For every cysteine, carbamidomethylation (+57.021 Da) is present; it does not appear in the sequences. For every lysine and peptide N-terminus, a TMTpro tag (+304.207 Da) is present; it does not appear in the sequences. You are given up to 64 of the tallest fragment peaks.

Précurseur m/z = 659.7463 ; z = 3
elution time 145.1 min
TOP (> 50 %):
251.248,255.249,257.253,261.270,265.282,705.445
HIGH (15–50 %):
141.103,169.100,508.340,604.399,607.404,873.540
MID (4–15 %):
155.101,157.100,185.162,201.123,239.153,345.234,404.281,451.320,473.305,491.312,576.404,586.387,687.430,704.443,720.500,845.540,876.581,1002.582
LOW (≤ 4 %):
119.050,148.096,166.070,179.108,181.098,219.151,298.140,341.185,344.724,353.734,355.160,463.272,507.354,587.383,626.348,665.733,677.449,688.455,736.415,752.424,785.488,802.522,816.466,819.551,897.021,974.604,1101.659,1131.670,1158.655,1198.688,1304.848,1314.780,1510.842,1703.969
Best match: VSITPAEVGVLVGK (99%)
Formula: C78[13C]14H159N17[15N]4O25; Monoisotopic mass: 1976.2167 Da; Precursor error: +0.2 ppm; Explained intensity: 32%; Cleavages seen: 12 of 13; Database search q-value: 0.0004; Organism: Cricetulus griseus; Neutral mass: 1976.217 Da; Order not shown by the fragments: P5-A6
Peaks accounted for:
PAE internal 298.14
b1 404.28
y1 451.32
b2-H2O 473.31
b2 491.31
y2 508.34
a3 576.40
b3-H2O 586.39
b3 604.40
y3 607.40
a4 677.45
y11++ 687.43
b4 705.45
y4 720.50
y5-NH3 802.52
y5 819.55
a6 845.54
b6 873.54
y6 876.58
b7 1002.58
b8 1101.66
b9 1158.66

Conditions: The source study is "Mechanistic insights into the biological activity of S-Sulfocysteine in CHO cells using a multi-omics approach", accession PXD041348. organism=Cricetulus griseus. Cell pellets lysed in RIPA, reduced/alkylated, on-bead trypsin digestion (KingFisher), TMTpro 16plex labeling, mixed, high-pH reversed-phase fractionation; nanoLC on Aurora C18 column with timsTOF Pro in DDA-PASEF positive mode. Recorded for this sample: run type: fraction series; strain: CHO-K1 GS; material: cells; extract: tryptic peptides, high pH reversed-phase fraction; fraction: fraction 4. The enzyme used for digestion was trypsin. The peptides were measured on timsTOF Pro.